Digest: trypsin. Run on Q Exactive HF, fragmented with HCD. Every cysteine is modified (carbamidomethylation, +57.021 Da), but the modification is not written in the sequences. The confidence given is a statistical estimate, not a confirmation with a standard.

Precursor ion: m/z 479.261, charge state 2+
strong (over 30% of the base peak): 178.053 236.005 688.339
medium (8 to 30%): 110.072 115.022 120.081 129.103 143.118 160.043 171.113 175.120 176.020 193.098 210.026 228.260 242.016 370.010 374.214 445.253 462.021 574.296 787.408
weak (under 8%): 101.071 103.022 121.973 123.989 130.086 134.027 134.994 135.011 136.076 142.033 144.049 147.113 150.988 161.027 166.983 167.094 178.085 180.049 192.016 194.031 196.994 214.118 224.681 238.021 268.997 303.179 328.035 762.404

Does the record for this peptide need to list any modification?
None.

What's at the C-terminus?
R, that is, arginine.

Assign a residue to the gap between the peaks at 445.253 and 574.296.
The interval measures 129.043 and matches glutamate (E), residue mass 129.043.

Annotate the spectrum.
143.118 [a2], 171.113 [b2], 175.120 [y1], 303.179 [y3], 374.214 [y4], 445.253 [y5], 574.296 [y6], 688.339 [y7], 787.408 [y8]

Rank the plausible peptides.
1) GLVNEAAGAR: confident, 99%